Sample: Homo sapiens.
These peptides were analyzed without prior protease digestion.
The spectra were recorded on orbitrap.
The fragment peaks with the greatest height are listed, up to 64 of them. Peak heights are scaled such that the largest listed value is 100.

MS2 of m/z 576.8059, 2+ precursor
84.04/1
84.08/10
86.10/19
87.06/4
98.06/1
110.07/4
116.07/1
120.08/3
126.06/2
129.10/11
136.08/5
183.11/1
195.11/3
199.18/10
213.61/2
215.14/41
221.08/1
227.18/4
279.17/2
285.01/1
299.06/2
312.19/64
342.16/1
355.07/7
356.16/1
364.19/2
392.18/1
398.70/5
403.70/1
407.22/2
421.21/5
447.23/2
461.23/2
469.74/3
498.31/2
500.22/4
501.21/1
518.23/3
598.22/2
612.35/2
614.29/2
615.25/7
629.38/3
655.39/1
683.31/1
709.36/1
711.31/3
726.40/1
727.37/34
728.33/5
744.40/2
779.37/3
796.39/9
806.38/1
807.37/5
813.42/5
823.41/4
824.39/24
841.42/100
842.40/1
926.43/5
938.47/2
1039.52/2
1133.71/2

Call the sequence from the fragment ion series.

The precursor at m/z 576.8059, charge 2+, has a neutral mass of 1151.597 Da.

y series, read from the C-terminus, starting from water plus a proton (19.018):
y2 215.14: +196.12 = possibly P + V (order not shown)
y3 312.19: +97.05 = P
y? 926.43: +614.24 = an unread stretch
y? 1039.52: +113.09 = L/I
Step from the final y ion to the whole peptide (MH+): 113.08 = L/I

b ladder, read from the N-terminal end, beginning with a proton (1.007):
b2 227.18: +226.17 = perhaps L/I + L/I
b4 498.31: +271.13 = possibly D + R (order not shown)
b5 612.35: +114.04 = N
b6 727.37: +115.02 = D
b7 841.42: +114.05 = N
b8 938.47: +97.05 = P
Interval from the last b ion to the full peptide (MH+ less H2O): 196.12 = possibly P + V (order not shown)

The steps fix LL<gap 271.13>NDNP<gap 196.12>, where a mass stands for residues that they leave open. I and L are not distinguished.

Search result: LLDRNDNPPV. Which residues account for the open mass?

The gap of 271.13 is DR, calculated 271.128.
The gap of 196.12 is PV, calculated 196.121.
The whole peptide comes to 1151.593 Da, against 1151.597 measured.

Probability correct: 99%
Annotated peaks: 86.10 [immonium L/I] | 87.06 [immonium N] | 195.11 [internal PP] | 199.18 [a2+] | 215.14 [y2+] | 227.18 [b2+] | 312.19 [y3+] | 364.19 [b6++] | 421.21 [b7++] | 469.74 [b8++] | 498.31 [b4+] | 500.22 [internal RNDN] | 501.21 [internal DRND] | 612.35 [b5+] | 709.36 [b6-H2O+] | 727.37 [b6+] | 813.42 [a7+] | 823.41 [b7-H2O+] | 824.39 [b7-NH3+] | 841.42 [b7+] | 926.43 [y8+] | 938.47 [b8+] | 1039.52 [y9+]